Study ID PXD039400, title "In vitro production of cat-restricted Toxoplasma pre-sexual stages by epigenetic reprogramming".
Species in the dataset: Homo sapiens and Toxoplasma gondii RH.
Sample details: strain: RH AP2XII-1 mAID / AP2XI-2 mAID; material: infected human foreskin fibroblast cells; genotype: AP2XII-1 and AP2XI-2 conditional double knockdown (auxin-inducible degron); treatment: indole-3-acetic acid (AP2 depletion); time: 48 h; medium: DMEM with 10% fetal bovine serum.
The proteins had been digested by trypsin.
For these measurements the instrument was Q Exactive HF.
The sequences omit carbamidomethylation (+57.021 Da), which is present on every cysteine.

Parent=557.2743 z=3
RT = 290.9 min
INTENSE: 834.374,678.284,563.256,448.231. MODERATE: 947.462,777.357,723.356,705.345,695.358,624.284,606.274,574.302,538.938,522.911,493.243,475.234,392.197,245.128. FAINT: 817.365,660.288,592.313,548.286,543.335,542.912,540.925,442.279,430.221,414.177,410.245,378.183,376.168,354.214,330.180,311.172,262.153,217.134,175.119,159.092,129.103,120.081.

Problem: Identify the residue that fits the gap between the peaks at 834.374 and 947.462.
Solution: A difference of 113.088 is observed; it matches leucine or isoleucine (L/I), residue mass 113.084.

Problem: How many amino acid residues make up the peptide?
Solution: 14 residues long.

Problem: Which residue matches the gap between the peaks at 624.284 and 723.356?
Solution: The gap equals 99.072 and corresponds to valine (V), which has a residue mass of 99.068.

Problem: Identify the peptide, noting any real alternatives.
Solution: MPFFTVLGVDDWSR, probability 0.99

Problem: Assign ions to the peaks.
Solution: imm. F at 120.081, imm. W at 159.092, y1 at 175.119, y2-NH3 at 245.128, y2 at 262.153, b3 at 376.168, internal PFF at 392.197, y3-H2O at 430.221, y3 at 448.231, internal PFFT at 493.243, y4 at 563.256, y10^2+ at 574.302, internal PFFTV at 592.313, b5-H2O at 606.274, b5 at 624.284, y5 at 678.284, a6 at 695.358, b6-H2O at 705.345, b6 at 723.356, y6 at 777.357, y7 at 834.374, y8 at 947.462

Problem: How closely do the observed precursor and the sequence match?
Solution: Against the calculated m/z of 557.2729, the error is +2.4 ppm.

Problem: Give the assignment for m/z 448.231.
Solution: Ion: y3. m/z: 448.231. Corresponds to the last 3 residues (WSR), charge 1+.